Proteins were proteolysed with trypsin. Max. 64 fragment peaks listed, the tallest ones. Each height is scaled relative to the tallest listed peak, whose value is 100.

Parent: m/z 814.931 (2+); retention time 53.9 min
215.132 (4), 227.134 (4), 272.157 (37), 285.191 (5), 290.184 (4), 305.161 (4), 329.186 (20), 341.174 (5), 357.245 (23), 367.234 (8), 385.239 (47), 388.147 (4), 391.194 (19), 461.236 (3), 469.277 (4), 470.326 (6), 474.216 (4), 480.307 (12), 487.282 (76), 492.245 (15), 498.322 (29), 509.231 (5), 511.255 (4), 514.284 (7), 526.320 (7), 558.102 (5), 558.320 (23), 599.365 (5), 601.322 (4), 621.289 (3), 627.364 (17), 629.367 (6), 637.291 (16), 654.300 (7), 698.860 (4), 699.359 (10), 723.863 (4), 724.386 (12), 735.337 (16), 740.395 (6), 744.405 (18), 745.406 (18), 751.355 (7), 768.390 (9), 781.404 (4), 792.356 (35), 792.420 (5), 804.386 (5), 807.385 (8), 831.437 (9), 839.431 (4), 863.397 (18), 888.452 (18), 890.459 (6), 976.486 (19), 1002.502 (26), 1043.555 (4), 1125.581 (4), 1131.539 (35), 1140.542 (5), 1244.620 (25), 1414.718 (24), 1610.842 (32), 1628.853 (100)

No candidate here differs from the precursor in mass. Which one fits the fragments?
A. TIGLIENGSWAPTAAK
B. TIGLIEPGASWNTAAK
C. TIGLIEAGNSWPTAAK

TIGLIENGSWAPTAAK, candidate A. Matches (b and y ions) = 13 for A, 9 for B and 9 for C.

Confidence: 99%
Fragment ions:
272.157	b3
357.245	a4
367.234	b4-H2O
385.239	b4
469.277	y5-H2O
480.307	b5-H2O
487.282	y5
498.322	b5
558.320	y6
627.364	b6
698.860	y14-H2O++
699.359	y14-NH3++
724.386	b7-NH3
744.405	y7
781.404	b8-NH3
831.437	y8
888.452	y9
1002.502	y10
1131.539	y11
1244.620	y12
1414.718	y14
1628.853	prec